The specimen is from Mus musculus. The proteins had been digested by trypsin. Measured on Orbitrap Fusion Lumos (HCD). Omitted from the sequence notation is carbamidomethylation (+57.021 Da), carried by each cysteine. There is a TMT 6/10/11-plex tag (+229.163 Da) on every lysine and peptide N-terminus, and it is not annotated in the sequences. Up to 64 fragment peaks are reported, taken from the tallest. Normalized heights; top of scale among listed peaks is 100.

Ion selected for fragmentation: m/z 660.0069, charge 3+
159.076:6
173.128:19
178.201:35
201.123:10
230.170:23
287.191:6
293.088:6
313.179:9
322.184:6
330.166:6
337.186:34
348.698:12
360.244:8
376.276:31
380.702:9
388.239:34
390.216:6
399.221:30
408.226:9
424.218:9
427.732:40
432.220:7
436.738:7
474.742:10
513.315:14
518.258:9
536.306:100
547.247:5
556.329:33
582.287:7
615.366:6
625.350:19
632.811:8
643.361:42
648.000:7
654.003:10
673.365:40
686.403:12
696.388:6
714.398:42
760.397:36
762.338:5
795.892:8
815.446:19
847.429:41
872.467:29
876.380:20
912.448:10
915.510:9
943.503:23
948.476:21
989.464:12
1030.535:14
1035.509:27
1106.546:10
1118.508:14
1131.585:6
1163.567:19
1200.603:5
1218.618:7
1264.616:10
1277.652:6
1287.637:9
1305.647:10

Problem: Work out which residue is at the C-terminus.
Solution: Lysine (K)

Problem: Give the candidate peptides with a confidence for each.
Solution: GTPASATGASTSSHCK (prob. 99%)

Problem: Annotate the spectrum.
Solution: 159.08 int(AS), 230.17 cleaved tag, 287.19 b1, 337.19 y3^2, 360.24 a2, 376.28 y1, 380.70 y4^2, 388.24 b2, 424.22 y5^2, 474.74 y6^2, 518.26 y7^2, 536.31 y2, 556.33 b4, 582.29 y9^2, 615.37 a5, 625.35 b5-H2O, 632.81 y10^2, 643.36 b5, 654.00 p-H2O^3, 673.37 y3, 686.40 a6, 696.39 b6-H2O, 714.40 b6, 760.40 y4, 795.89 y14^2, 815.45 b7, 847.43 y5, 872.47 b8, 915.51 a9, 943.50 b9, 948.48 y6, 1030.54 b10, 1035.51 y7, 1106.55 y8, 1131.59 b11, 1163.57 y9, 1200.60 b12-H2O, 1218.62 b12, 1264.62 y10, 1277.65 a13, 1287.64 b13-H2O, 1305.65 b13